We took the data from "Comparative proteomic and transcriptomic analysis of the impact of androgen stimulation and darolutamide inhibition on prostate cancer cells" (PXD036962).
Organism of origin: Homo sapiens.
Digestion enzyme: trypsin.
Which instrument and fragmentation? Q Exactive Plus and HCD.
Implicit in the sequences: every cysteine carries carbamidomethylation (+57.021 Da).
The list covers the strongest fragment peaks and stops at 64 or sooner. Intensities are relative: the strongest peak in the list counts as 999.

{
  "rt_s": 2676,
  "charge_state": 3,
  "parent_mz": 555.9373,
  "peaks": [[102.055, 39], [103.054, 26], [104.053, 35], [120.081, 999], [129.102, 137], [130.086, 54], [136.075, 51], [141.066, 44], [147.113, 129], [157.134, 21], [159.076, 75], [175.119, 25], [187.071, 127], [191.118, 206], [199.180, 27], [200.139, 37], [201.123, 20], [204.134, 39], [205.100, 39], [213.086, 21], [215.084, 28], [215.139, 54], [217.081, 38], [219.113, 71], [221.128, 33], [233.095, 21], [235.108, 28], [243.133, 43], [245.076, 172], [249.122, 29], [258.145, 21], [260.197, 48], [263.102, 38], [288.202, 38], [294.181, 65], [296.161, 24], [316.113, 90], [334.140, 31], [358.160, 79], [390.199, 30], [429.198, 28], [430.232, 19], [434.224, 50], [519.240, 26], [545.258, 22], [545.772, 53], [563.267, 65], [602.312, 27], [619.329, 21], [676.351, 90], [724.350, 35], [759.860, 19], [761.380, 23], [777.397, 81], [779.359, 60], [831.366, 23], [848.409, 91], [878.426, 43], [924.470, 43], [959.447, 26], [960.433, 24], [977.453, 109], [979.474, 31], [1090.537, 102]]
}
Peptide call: FADEILESNKENEK (prob. 99%)
Modified residues: none; Elemental formula: C71H112N18O28; Monoisotopic mass: 1664.7893 Da; Precursor mass error: +0.4 ppm; Explained intensity: 70%; Bond coverage: 11 of 13; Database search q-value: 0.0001; Measured neutral mass: 1664.790 Da
Fragment annotation:
| m/z | ion |
|---|---|
| 120.081 | imm(F) |
| 191.118 | a2+ |
| 245.076 | int DE |
| 129.102 | y1-H2O+ |
| 147.113 | y1+ |
| 187.071 | int AD |
| 977.453 | y8+ |
| 1090.537 | y9+ |
| 848.409 | y7+ |
| 316.113 | int ADE |
| 358.160 | int DEI |
| 159.076 | int AD-CO |
| 219.113 | b2+ |
| 130.086 | y1-NH3+ |
| 215.139 | int EI-CO |
| 545.772 | y9++ |
| 243.133 | int EI |
| 102.055 | imm(E) |
| 217.081 | int ES |
| 724.350 | y12++ |
| 334.140 | b3+ |
| 390.199 | y3+ |
| 429.198 | int ADEI |
| 602.312 | y10++ |
| 959.447 | y8-H2O+ |
| 519.240 | y4+ |
| 960.433 | y8-NH3+ |
| 761.380 | y6+ |
| 258.145 | y2-H2O+ |
| 759.860 | y13++ |
Likely also present: MTVCLETEK, charge 2, m/z 555.76; its peaks: b2+ 233.095, y5+ 619.329, y6+ 779.359, y7+ 878.426, y8+ 979.474